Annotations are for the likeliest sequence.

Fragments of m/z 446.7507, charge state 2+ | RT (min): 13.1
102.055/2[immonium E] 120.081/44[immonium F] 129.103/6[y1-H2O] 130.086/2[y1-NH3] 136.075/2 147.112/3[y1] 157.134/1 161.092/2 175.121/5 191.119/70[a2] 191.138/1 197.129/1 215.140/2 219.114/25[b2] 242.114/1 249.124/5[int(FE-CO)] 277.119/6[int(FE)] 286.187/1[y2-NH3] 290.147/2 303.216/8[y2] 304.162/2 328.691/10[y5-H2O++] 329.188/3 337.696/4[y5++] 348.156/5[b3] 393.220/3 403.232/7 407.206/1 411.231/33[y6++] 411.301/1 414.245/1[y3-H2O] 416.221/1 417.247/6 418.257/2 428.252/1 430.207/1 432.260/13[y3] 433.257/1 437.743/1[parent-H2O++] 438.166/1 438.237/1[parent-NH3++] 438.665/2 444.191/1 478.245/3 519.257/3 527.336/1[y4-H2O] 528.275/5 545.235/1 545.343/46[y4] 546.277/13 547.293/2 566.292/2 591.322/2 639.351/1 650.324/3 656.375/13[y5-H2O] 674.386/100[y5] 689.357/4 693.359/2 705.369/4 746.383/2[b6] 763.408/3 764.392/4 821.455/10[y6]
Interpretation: AFELERK, probability 99%
Mods: none
Calculated mass: 891.4814 Da
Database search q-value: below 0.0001
From protein: Large ribosomal subunit protein bL9 (rplI, Q72DH1)
Protein's organism: Nitratidesulfovibrio vulgaris
Order not shown by the fragments: none

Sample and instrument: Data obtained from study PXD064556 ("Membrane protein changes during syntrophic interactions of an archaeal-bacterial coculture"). Species listed for the study: Nitratidesulfovibrio vulgaris str. Hildenborough and Methanococcus maripaludis S2. The proteins had been digested by trypsin. Fragmentation by HCD; spectra measured on Orbitrap Exploris 480.